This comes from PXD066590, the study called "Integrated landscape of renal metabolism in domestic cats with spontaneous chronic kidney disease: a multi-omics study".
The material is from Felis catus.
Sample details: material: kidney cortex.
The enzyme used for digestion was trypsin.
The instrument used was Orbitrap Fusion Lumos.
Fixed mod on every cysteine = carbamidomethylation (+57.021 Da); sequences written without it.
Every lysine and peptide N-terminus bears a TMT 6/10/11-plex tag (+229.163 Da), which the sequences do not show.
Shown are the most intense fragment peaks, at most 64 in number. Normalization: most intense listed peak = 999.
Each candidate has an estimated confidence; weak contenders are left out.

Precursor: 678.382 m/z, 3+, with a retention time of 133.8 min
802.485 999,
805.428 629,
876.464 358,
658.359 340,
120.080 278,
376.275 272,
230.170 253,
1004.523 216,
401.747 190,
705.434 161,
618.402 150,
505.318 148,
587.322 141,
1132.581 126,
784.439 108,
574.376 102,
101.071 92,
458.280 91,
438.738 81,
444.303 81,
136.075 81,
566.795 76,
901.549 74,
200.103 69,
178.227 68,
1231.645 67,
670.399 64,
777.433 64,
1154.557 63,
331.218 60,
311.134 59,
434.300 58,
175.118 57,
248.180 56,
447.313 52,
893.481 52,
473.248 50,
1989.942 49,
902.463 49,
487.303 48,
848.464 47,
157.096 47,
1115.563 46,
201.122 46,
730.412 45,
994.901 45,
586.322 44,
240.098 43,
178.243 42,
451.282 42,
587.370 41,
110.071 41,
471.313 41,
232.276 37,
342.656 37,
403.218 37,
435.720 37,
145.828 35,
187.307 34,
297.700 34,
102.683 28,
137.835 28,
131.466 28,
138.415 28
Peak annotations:
y5 802.485
b5 805.428
b6 876.464
b4 658.359
immonium F 120.080
y1 376.275
cleaved tag 230.170
b7 1004.523
y5²⁺ 401.747
y4 705.434
y3 618.402
y2 505.318
b3 587.322
b8 1132.581
immonium Q 101.071
b2 458.280
y6 901.549
int AQ 200.103
b9 1231.645
a5 777.433
y2-H2O 487.303
a6 848.464
b8-NH3 1115.563
int SL 201.122
y6²⁺ 451.282
Putative peptide: LDEAFAQQVPSLEK
How sure: 99%
Alternatives: n/a
Modifications: only the fixed ones
Chemical formula: C86[13C]8H151N19[15N]2O28
Explained intensity: 71%
Cleavages seen: 12 of 13
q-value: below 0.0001
Organism: Felis catus
Precursor neutral mass: 2032.124 Da
Order not shown by the fragments: L1-D2